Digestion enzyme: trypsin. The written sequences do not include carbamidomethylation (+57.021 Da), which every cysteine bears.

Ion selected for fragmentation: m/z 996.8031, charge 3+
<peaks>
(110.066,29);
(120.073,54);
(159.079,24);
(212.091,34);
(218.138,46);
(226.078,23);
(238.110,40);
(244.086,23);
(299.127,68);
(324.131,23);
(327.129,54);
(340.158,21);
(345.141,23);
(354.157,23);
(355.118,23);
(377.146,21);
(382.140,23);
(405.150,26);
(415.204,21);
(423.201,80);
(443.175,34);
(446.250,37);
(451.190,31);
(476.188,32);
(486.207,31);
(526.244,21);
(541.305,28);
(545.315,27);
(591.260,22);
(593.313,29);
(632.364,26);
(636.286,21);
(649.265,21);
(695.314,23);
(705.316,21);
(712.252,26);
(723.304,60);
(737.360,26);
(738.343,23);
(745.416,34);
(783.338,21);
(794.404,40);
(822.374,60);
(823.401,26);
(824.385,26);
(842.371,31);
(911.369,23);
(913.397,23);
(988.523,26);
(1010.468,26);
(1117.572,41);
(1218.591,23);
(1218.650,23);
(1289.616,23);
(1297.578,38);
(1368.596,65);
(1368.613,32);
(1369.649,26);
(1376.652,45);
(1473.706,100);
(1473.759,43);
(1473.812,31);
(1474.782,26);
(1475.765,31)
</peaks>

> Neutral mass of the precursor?
Result 2987.387 Da; calc: (m/z − 1.00728) × 3.

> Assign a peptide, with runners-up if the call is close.
GGN(+0.98)AVWHVPCFAAFPSATENELSVLDAK
P(correct): 90%

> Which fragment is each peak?
110.066 = imm(H); 218.138 = y2; 244.086 = int GN(+0.98)A; 405.150 = int PCF; 415.204 = int SVLD; 423.201 = int VWH; 446.250 = y4; 476.188 = int PCFA; 486.207 = int ENEL; 545.315 = y5; 632.364 = y6; 649.265 = b12^2; 695.314 = a7; 705.316 = b7-H2O; 723.304 = b7; 737.360 = y14^2; 745.416 = y7; 822.374 = b8; 988.523 = y9; 1117.572 = y10; 1218.650 = y11; 1289.616 = y12; 1297.578 = b12; 1368.613 = b13; 1376.652 = y13; 1473.759 = y14; 1474.782 = y14 13C; 1475.765 = y14 13C2